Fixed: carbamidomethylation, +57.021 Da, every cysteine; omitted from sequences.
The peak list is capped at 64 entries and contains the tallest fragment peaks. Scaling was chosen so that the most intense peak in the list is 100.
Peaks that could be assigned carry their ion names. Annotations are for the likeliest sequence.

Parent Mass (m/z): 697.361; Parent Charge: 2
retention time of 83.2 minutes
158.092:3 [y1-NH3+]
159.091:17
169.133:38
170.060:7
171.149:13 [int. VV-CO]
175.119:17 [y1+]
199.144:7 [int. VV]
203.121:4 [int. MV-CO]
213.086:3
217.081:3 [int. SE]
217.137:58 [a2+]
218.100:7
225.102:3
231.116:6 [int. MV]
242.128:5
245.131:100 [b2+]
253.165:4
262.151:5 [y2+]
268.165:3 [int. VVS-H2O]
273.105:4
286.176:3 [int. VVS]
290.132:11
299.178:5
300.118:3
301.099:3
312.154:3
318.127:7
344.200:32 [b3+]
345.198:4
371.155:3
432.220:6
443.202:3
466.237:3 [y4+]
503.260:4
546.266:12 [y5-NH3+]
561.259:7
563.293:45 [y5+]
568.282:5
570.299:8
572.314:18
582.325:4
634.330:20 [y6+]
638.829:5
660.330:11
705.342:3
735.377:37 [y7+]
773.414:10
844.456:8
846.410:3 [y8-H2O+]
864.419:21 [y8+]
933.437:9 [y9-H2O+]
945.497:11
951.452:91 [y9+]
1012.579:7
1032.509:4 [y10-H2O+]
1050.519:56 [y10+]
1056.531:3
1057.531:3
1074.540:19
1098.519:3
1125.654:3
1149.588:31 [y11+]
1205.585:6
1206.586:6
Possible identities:
#1 LMVVSETAPGFSR, probability 99%
Mods: none
Calculated mass: 1392.7071 Da
Explained intensity: 68%
Backbone bonds with an ion: 10 of 12
Source protein: Efflux transporter, RND family, MFP subunit (SPO0920, Q5LUY2)
Species: Ruegeria pomeroyi
Further peaks fit a co-eluting peptide: WMETALVEQER (2+, m/z 696.33): b2+ 318.127, y3+ 432.220, y4+ 561.259, y5+ 660.330, y6+ 773.414, y7+ 844.456, y8+ 945.497, y9+ 1074.540, y10+ 1205.585

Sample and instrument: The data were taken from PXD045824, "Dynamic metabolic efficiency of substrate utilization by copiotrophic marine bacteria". The study's record names Alteromonas macleodii and Ruegeria pomeroyi DSS-3. Sample conditions: strain: DSS-3; material: cells; medium: acetate. The peptides result from digestion with trypsin. The instrument in this experiment was Orbitrap Fusion.